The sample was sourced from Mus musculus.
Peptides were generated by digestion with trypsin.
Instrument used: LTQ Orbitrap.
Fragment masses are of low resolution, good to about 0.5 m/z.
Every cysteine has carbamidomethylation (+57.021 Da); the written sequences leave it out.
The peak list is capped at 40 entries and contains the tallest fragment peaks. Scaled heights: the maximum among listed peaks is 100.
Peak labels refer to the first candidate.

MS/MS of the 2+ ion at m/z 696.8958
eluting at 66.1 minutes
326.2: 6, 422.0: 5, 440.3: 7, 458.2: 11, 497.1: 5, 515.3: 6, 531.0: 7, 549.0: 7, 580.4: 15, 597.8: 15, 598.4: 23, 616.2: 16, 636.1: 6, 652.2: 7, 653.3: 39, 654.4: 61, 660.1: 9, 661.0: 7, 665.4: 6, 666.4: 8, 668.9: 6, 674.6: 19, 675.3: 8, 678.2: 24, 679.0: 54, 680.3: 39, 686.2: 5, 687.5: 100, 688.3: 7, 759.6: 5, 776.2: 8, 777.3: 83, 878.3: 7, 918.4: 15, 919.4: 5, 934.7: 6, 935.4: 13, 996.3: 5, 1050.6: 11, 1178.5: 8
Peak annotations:
458.2 b5
497.1 b6-18
515.3 b6
616.2 b7
680.3 y6
687.5 p-18^2+
777.3 y7
878.3 y8
918.4 y9-17
919.4 y9-17 M+1
935.4 y9
996.3 b11-18
1050.6 y10
1178.5 y12
Likeliest peptide: LTGADGTPPGFLLK(+6) (prob. 90%)
Calculated mass: 1391.7756 Da; Precursor error: +1.0 ppm; Cleavages seen: 6 of 13; Measured neutral mass: 1391.777 Da; Residues whose order the peaks leave open: L1-T2, G3-A4, P9-K14